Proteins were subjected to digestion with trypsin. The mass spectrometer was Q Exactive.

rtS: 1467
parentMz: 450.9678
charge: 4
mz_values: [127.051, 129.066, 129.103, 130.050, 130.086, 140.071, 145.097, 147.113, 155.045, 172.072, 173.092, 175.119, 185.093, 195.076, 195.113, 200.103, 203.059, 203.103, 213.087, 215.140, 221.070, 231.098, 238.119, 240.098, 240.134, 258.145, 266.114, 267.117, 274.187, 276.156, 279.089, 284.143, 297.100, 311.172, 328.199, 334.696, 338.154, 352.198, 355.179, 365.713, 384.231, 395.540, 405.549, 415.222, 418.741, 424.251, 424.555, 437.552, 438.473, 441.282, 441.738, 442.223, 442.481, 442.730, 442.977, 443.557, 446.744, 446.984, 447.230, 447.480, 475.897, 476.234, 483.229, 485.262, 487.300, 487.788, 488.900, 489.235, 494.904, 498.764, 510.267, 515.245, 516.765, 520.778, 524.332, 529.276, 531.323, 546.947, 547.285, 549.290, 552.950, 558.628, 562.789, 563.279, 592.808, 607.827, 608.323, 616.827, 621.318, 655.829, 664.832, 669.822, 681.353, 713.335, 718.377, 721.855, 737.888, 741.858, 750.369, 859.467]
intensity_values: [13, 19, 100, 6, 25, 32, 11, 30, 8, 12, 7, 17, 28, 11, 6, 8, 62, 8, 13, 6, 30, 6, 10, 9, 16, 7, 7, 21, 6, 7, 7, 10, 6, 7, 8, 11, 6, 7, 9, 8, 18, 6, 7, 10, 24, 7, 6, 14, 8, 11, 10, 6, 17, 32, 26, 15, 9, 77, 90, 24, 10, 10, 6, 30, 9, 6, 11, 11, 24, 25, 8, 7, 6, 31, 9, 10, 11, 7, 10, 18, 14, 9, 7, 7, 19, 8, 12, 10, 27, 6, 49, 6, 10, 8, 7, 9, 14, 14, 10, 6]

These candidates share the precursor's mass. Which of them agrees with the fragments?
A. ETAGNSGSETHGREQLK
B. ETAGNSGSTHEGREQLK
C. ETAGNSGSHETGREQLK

ETAGNSGSTHEGREQLK (B). How many b and y ions does each candidate match? 11 for A, 13 for B and 11 for C.

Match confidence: almost certain, 99%
Peak identities: y1-H2O (129.10), y12++ (664.83), y1 (147.11), y11++ (621.32), y1-NH3 (130.09), y8++ (498.76), y10++ (592.81), y9++ (549.29), y12+++ (443.56), y14-NH3++ (741.86), b2-H2O (213.09), y14++ (750.37), y13++ (721.86), y5-H2O++ (328.20), y6++ (365.71), y13-NH3++ (713.34), a2 (203.10), y10+++ (395.54), y12-H2O++ (655.83), y7 (859.47), b2 (231.10)